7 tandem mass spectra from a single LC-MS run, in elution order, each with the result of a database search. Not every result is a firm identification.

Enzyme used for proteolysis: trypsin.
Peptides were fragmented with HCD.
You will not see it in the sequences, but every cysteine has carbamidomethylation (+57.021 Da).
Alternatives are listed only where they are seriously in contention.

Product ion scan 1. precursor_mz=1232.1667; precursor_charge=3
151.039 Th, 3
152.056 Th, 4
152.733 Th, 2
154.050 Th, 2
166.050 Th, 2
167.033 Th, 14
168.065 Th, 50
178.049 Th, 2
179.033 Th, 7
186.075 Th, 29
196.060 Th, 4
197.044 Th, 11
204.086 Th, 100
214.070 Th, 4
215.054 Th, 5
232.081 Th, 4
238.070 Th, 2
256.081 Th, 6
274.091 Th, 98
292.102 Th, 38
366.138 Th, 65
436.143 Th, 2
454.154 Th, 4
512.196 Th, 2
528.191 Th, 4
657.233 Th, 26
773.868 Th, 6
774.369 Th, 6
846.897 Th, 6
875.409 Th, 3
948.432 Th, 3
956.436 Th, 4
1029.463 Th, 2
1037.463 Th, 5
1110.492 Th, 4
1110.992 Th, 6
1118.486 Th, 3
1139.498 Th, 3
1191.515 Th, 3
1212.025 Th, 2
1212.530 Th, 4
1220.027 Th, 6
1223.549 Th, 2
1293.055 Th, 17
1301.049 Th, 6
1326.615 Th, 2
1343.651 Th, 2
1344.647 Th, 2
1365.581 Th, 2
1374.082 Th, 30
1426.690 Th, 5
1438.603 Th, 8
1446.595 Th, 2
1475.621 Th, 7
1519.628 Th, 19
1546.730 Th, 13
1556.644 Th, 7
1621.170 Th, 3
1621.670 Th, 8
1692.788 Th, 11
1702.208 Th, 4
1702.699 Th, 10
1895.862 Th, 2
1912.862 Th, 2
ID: none found

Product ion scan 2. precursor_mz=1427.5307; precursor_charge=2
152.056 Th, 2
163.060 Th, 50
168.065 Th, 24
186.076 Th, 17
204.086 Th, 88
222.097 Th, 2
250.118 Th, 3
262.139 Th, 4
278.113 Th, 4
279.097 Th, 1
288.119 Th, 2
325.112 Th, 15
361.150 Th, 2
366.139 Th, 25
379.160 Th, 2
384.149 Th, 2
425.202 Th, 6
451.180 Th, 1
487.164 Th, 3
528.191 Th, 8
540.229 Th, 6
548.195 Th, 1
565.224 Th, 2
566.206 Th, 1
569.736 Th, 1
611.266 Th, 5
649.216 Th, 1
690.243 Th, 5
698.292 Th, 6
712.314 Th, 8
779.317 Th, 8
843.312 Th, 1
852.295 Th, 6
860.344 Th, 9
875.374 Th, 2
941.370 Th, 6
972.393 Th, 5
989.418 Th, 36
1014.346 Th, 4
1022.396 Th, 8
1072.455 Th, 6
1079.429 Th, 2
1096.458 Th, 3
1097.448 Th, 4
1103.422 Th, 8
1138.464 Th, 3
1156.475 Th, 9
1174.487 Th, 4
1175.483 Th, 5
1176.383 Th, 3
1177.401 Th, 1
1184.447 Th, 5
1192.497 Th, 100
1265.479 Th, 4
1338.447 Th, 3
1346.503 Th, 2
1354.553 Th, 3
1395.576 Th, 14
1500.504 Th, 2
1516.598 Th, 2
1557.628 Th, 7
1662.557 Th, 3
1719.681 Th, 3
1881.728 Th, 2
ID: N[Glycan:HexNAc2Hex9]YTADYDK
Estimated confidence: probable
Other candidates: none found
Elemental formula: C113H176N12O72
Error: -0.4 ppm
Explained peaks:
262.14: y2
425.20: y3
540.23: y4
611.27: y5
712.31: y6
875.37: y7
278.11: b2
379.16: b3
565.22: b5
843.31: b7
361.15: b3-H2O
548.20: b5-NH3
250.12: a2
168.07: oxonium HexNAc-2H2O
186.08: oxonium HexNAc-H2O
204.09: oxonium HexNAc
366.14: oxonium HexHexNAc
528.19: oxonium Hex2HexNAc
698.29: Y2²⁺
779.32: Y3²⁺
860.34: Y4²⁺
941.37: Y5²⁺
989.42: Y0
1192.50: Y1
1395.58: Y2
1557.63: Y3
1719.68: Y4
1881.73: Y5
279.10: internal-DY
288.12: internal-TAD
451.18: internal-YTAD

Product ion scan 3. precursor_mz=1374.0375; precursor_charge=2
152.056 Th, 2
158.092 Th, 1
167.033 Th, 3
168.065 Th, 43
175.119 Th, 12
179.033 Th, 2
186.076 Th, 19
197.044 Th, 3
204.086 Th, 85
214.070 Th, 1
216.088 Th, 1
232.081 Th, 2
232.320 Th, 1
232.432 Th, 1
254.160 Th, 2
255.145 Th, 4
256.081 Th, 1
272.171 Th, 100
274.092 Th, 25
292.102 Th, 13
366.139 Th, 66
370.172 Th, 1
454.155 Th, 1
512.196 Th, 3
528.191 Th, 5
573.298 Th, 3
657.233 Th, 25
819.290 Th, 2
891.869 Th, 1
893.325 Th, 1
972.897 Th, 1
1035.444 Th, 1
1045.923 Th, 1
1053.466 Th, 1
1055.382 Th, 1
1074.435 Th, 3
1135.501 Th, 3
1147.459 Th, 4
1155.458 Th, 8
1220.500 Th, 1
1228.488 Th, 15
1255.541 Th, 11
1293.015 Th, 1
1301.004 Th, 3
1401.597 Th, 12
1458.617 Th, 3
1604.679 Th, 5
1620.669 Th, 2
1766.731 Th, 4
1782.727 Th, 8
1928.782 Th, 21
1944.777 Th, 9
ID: SYN[Glycan:HexNAc3Hex4Fuc1NeuAc1]DSVDPR
Estimated confidence: probable
Other candidates: none found
Elemental formula: C108H171N17O65
Error: +0.2 ppm
Explained peaks:
175.12: y1
272.17: y2
573.30: y5
158.09: y1-NH3
254.16: y2-H2O
255.15: y2-NH3
370.17: y3-NH3
168.07: oxonium HexNAc-2H2O
186.08: oxonium HexNAc-H2O
204.09: oxonium HexNAc
274.09: oxonium NeuAc-H2O
292.10: oxonium NeuAc
366.14: oxonium HexHexNAc
512.20: oxonium HexHexNAcFuc
528.19: oxonium Hex2HexNAc
657.23: oxonium HexHexNAcNeuAc
891.87: Y4²⁺
972.90: Y5²⁺
1255.54: Y1
1401.60: Y1+Fuc
1458.62: Y2
1604.68: Y2+Fuc
1620.67: Y3
1782.73: Y4
1944.78: Y5

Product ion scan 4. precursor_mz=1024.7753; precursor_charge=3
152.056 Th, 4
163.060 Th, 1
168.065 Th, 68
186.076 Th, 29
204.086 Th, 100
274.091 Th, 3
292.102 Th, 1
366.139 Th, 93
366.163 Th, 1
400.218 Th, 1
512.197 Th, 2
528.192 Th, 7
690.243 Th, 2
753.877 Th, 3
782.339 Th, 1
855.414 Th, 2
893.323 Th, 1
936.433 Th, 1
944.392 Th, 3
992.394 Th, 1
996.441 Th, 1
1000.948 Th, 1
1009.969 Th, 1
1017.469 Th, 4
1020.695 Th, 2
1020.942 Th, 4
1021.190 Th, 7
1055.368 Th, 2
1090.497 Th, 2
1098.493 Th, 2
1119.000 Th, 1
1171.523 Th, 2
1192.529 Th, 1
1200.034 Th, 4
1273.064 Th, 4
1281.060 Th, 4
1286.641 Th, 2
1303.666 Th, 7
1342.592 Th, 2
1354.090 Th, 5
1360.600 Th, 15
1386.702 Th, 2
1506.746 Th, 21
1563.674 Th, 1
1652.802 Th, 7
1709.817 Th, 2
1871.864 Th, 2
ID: none found

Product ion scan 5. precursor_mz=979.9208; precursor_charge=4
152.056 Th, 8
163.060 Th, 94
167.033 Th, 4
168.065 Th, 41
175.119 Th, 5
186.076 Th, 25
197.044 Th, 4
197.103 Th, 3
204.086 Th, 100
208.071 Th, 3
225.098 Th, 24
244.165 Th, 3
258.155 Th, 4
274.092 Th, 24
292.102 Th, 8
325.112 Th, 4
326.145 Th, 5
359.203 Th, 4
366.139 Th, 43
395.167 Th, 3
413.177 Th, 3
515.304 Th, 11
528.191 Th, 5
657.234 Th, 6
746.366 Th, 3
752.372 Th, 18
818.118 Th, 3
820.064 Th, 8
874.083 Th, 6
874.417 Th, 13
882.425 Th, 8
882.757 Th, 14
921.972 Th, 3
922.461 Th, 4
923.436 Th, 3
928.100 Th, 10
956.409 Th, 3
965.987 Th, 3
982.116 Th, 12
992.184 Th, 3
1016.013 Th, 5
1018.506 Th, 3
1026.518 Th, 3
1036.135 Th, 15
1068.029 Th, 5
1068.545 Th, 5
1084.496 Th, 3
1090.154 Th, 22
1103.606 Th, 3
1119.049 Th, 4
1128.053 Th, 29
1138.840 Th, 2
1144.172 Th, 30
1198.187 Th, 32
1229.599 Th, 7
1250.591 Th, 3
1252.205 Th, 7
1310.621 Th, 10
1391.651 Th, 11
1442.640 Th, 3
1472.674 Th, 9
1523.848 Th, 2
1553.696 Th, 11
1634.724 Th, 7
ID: SHTSPAINDTVIWDRPSR, glycosylated (about 1865 Da of glycan, composition uncertain)
Estimated confidence: probable
Other candidates: none found
Explained peaks:
175.12: y1
359.20: y3
515.30: y4
258.16: y4²⁺
225.10: b2
326.15: b3
413.18: b4
395.17: b4-H2O
197.10: a2
168.07: oxonium HexNAc-2H2O
186.08: oxonium HexNAc-H2O
204.09: oxonium HexNAc
366.14: oxonium HexHexNAc
528.19: oxonium Hex2HexNAc
752.37: Y1³⁺
820.06: Y2³⁺
874.08: Y3³⁺
928.10: Y4³⁺
982.12: Y5³⁺
1026.52: Y0²⁺
1128.05: Y1²⁺
1229.60: Y2²⁺
1310.62: Y3²⁺
1391.65: Y4²⁺
1472.67: Y5²⁺
874.42: Y3³⁺ isotope

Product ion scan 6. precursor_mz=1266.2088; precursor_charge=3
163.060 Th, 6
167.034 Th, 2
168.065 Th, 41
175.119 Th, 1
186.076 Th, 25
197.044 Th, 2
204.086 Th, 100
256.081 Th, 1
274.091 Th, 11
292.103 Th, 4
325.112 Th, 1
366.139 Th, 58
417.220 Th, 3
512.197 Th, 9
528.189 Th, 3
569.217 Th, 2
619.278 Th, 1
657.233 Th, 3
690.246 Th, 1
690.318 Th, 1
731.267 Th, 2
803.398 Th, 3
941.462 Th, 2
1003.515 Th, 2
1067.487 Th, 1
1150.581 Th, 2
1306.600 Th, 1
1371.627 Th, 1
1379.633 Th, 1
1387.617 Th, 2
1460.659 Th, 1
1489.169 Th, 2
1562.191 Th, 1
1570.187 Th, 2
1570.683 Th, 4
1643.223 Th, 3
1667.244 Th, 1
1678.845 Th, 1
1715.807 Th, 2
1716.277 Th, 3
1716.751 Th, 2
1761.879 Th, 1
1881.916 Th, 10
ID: no reliable match

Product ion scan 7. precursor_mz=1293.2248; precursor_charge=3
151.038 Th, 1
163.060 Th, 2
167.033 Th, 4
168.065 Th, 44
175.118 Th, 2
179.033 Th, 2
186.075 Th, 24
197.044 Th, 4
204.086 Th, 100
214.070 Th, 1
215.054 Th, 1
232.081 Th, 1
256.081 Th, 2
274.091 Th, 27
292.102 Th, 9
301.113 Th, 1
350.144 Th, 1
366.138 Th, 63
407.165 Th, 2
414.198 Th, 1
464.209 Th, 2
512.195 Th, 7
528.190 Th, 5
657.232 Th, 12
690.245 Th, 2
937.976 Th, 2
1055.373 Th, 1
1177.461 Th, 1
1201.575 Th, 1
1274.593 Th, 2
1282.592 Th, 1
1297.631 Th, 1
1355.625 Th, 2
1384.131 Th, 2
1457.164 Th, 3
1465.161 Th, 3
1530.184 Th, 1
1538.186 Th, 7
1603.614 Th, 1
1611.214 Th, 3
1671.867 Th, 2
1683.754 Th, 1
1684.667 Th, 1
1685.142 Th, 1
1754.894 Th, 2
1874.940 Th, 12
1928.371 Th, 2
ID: GDQLILNLNNISSDR with an N-glycan of about 2206 Da, composition not settled
Estimated confidence: probable
Other candidates: none found
Explained peaks:
175.12: y1
464.21: y4
301.11: b3
414.20: b4
168.07: oxonium HexNAc-2H2O
186.08: oxonium HexNAc-H2O
204.09: oxonium HexNAc
274.09: oxonium NeuAc-H2O
292.10: oxonium NeuAc
366.14: oxonium HexHexNAc
512.20: oxonium HexHexNAcFuc
528.19: oxonium Hex2HexNAc
657.23: oxonium HexHexNAcNeuAc
937.98: Y1²⁺
1201.58: Y4²⁺
1282.59: Y5²⁺
1671.87: Y0
1874.94: Y1